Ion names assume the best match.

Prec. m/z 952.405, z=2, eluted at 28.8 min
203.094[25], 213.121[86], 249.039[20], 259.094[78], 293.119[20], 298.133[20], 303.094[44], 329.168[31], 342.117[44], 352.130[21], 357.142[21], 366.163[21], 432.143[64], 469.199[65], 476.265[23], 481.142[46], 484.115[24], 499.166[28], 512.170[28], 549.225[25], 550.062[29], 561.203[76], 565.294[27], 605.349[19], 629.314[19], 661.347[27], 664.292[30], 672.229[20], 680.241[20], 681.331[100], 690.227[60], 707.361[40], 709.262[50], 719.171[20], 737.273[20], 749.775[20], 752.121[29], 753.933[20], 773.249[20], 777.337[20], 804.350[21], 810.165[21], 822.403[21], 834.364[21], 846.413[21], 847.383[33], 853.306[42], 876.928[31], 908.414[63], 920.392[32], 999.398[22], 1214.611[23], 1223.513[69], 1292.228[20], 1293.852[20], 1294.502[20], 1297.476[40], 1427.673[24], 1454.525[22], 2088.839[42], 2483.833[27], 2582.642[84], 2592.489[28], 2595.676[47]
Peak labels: 681.331 y6, 213.121 y2, 561.203 b4, 1223.513 b9, 432.143 b3, 690.227 b5, 303.094 b2, 853.306 b6, 664.292 y6-17, 1214.611 y10, 672.229 b5-18
Top candidate: (ac)-MEEEEYEQIPQENPP, high, 99%
Modifications: acetylation on the N-terminus
Chemical formula: C81H118N18O33S
Theoretical neutral mass: 1902.7829 Da
Share of listed intensity explained: 28%
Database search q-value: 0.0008
Species: Homo sapiens

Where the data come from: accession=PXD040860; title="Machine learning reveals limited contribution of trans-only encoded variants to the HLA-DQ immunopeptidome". Species: Homo sapiens. Sample conditions: run type: fraction series; strain: IHW09031; material: HLA-homozygous B lymphoblastoid cells; medium: RPMI with 15% fetal bovine serum and sodium pyruvate; extract: HLA-DQ-bound peptides (SPVL3 antibody affinity eluate); fraction: RP-HPLC fraction 21. Prep note: protease digestion skipped. MS instrument: TripleTOF 5600.